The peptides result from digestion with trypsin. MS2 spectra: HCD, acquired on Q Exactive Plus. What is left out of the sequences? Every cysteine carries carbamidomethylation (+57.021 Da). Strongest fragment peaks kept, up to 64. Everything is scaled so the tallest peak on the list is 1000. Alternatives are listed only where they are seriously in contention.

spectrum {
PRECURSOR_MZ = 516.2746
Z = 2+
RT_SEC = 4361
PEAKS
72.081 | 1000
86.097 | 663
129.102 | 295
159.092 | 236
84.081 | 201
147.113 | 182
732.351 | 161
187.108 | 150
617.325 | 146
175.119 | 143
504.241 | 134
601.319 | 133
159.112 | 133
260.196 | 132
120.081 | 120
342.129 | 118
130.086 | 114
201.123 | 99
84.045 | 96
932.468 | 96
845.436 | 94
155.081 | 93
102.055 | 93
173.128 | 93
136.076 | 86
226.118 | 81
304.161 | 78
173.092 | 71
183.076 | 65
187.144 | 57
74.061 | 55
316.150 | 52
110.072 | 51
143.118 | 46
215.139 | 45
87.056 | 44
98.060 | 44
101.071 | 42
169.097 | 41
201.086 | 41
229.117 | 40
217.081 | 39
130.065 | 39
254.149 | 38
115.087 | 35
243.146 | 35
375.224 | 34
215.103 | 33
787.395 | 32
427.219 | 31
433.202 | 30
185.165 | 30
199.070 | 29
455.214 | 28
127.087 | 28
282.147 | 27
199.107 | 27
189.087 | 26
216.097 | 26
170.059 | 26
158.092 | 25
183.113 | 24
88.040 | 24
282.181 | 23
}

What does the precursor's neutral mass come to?
1030.535 Da [(m/z − 1.00728) × 2].

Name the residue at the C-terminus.
Arginine (R).

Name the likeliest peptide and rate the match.
VSLDEALQ(+0.98)R, probability 0.99

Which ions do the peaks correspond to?
imm V 72.081 | imm L/I 86.097 | y6 732.351 | b2 187.108 | y5 617.325 | y1 175.119 | a2 159.112 | SL internal 201.123 | imm E-H2O 84.045 | y8 932.468 | y7 845.436 | imm E 102.055 | SL-CO internal 173.128 | y2 304.161 | EA-CO internal 173.092 | EA-H2O internal 183.076 | SLD internal 316.150 | b2-H2O 169.097 | EA internal 201.086 | LD internal 229.117 | y1-NH3 158.092 | SL-H2O internal 183.113 | imm D 88.040 | b3-H2O 282.181

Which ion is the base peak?
For m/z 72.081, the assignment is imm V: the immonium ion of valine.

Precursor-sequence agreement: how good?
The m/z calculates to 516.2720, so the error is +5.0 ppm.

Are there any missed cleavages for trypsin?
No, none.